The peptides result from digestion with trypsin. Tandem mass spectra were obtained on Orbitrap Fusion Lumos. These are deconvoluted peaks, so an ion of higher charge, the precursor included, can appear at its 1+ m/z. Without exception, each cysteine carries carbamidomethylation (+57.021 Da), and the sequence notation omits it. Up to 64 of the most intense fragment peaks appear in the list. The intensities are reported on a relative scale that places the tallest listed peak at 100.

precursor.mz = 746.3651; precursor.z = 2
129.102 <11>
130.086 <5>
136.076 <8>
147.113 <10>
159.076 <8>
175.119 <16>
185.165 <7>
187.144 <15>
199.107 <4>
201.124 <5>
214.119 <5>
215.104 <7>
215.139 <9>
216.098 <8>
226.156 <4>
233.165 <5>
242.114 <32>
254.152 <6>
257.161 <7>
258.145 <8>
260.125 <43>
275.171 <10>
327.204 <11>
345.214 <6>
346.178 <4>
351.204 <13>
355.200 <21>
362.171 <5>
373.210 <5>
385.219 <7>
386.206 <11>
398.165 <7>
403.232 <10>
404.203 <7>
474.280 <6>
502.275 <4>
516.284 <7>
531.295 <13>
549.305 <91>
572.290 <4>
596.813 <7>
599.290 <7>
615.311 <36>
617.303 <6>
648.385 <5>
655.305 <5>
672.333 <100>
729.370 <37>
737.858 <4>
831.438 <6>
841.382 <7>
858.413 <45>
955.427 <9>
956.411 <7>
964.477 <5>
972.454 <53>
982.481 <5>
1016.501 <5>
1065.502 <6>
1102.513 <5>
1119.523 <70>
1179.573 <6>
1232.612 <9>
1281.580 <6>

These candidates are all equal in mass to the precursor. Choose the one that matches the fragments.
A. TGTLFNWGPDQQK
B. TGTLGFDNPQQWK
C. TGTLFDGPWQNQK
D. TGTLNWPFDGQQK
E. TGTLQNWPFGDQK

(A)

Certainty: 0.99
Annotation: 147.113 (y1+ +K) | 275.171 (y2+ +Q) | 403.232 (y3+ +Q) | 615.311 (y5+ +PD) | 672.333 (y6+ +G) | 858.413 (y7+ +W) | 972.454 (y8+ +N) | 1119.523 (y9+ +F) | 1232.612 (y10+ +L) | 159.076 (b2+ +TG) | 260.125 (b3+ +T) | 373.210 (b4+ +L) | 129.102 (y1-H2O+) | 130.086 (y1-NH3+) | 257.161 (y2-H2O+) | 258.145 (y2-NH3+) | 385.219 (y3-H2O+) | 386.206 (y3-NH3+) | 655.305 (y6-NH3+) | 841.382 (y7-NH3+) | 955.427 (y8-NH3+) | 242.114 (b3-H2O+) | 355.200 (b4-H2O+) | 345.214 (a4+) | 737.858 (prec-NH3++) | 187.144 (internal TL-CO) | 215.139 (internal TL) | 398.165 (internal GPDQ)